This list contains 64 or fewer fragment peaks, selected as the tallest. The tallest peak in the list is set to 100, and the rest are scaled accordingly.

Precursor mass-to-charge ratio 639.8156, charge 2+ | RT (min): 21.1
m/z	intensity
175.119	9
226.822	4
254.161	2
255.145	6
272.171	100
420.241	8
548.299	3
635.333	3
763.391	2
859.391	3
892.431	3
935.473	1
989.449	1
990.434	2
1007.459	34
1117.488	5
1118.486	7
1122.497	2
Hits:
1) [+304.2071]-DQSQEDPR [99%]
Modifications: a TMTpro tag on the N-terminus | Intensity explained: 91% | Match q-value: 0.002 | Measured neutral mass: 1277.617 Da | Order taken from the database: none
Peaks accounted for: 272.17 y2 | 1007.46 b6 | 175.12 y1 | 420.24 b1 | 255.15 y2-NH3 | 892.43 b5 | 548.30 b2 | 635.33 b3 | 859.39 y7 | 254.16 y2-H2O | 763.39 b4 | 990.43 b6-NH3 | 989.45 b6-H2O

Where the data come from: Proteins were digested with trypsin. Instrument used: Orbitrap Fusion Lumos.